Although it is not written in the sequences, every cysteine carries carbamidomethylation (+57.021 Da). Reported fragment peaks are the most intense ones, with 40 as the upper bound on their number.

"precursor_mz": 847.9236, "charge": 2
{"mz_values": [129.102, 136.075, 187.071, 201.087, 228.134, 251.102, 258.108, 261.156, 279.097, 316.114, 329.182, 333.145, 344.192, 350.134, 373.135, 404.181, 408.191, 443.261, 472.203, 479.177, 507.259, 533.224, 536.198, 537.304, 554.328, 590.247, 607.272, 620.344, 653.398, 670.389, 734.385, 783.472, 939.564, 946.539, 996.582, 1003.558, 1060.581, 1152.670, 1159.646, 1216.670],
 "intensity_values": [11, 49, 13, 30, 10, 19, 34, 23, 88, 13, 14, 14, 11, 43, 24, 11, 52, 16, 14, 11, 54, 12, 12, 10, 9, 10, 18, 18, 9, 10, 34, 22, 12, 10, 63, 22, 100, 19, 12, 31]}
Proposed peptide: YDAEGVGGVLNIVM(+15.99)NK
Match probability: 0.99
Also possible: -
Modifications: oxidation on M14
Explained intensity: 88%
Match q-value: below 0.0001
Order not shown by the fragments: Y1-D2, V9-L10, N15-K16
Peak labels: 129.102 y1-H2O; 136.075 immonium Y; 187.071 int. DA; 201.087 int. AE; 228.134 int. LN; 251.102 a2; 258.108 int. AEG; 261.156 y2; 279.097 b2; 316.114 int. DAE; 344.192 y3-CH4SO; 350.134 b3; 373.135 int. DAEG; 408.191 y3; 443.261 y4-CH4SO; 479.177 b4; 507.259 y4; 536.198 b5; 620.344 y5; 670.389 y6-CH4SO; 734.385 y6; 783.472 y7-CH4SO; 939.564 y9-CH4SO; 946.539 y8; 996.582 y10-CH4SO; 1003.558 y9; 1060.581 y10; 1152.670 y12-CH4SO; 1159.646 y11; 1216.670 y12

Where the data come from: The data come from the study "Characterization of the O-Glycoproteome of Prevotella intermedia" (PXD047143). The sample material stems from Prevotella intermedia ATCC 25611 = DSM 20706. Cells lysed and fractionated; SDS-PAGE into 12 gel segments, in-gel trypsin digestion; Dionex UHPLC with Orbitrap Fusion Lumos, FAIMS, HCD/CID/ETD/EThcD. Conditions of this sample: strain: ATCC 25611. The digestion used trypsin. MS used: Orbitrap Fusion Lumos.